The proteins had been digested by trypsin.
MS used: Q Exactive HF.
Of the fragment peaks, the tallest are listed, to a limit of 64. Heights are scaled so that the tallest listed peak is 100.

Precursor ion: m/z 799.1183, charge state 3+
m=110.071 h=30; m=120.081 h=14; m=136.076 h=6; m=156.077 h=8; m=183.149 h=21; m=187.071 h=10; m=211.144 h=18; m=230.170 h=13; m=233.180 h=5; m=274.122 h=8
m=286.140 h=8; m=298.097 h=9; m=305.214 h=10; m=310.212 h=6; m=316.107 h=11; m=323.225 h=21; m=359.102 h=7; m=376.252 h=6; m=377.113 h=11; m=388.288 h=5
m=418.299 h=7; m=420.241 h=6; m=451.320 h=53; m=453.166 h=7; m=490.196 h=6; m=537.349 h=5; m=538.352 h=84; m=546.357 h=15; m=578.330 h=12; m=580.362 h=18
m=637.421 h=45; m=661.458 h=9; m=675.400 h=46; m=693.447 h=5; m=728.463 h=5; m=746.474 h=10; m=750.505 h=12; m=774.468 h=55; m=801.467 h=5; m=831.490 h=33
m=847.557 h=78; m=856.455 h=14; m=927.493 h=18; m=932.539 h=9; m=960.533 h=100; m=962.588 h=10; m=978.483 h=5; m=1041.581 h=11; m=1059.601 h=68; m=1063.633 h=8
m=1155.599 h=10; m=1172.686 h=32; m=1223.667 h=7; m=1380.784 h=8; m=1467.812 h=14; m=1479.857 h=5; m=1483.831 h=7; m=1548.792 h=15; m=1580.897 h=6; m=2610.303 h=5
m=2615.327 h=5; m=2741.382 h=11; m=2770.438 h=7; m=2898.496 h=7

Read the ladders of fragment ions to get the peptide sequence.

The precursor, m/z 799.1183 with charge state 3+, has neutral mass 2394.333 Da.

Starting from water plus a proton (19.018), the y series reads from the C-terminus:
y1 451.320: +432.302 = K(+304.21)
y2 538.352: +87.032 = S
y3 637.421: +99.069 = V
y4 750.505: +113.084 = L/I
y5 847.557: +97.052 = P
y6 962.588: +115.031 = D
y7 1063.633: +101.045 = T
y8 1223.667: +160.034 = C(+57.02)
Mass difference, last y ion to MH+: 1171.67 = an unassigned stretch

b series, reading in from the N-terminus, initial value a proton (1.007):
b1 376.252: +375.245 = A with the terminal +304.21
b(n) 546.357: +170.105 = a gap that fits A + V, or G + L/I (order open)
b(n) 675.400: +129.043 = E
b(n) 774.468: +99.068 = V
b(n) 831.490: +57.022 = G
b(n) 960.533: +129.043 = E
b(n) 1059.601: +99.068 = V
b(n) 1172.686: +113.085 = L/I
b(n) 1548.792: +376.106 = an unassigned stretch

Reading, N- to C-terminus: (+304.21)-A<170.105>EVGEVLC(+57.02)TDPLVSK(+304.21) (unresolved stretches are given as masses). L = Leu or Ile.

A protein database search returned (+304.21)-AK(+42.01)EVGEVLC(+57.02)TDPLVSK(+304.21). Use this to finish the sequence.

The gap of 170.105 is K(+42.01), calculated 170.106.
The whole peptide comes to 2394.333 Da, against 2394.333 measured.

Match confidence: very likely
Fragment annotation:
* 183.149 = int PL-CO
* 187.071 = int GE
* 211.144 = int PL
* 274.122 = int LC(+57.02)
* 286.140 = int EVG
* 305.214 = cleaved tag
* 310.212 = y3-H2O++
* 359.102 = int C(+57.02)TD-H2O
* 376.252 = b1+
* 377.113 = int C(+57.02)TD
* 451.320 = y1+
* 490.196 = int LC(+57.02)TD
* 538.352 = y2+
* 546.357 = b2+
* 578.330 = b8-NH3++
* 637.421 = y3+
* 675.400 = b3+
* 746.474 = a4+
* 750.505 = y4+
* 774.468 = b4+
* 831.490 = b5+
* 847.557 = y5+
* 932.539 = a6+
* 960.533 = b6+
* 962.588 = y6+
* 1041.581 = b7-H2O+
* 1059.601 = b7+
* 1063.633 = y7+
* 1172.686 = b8+
* 1223.667 = y8+
* 1548.792 = b11+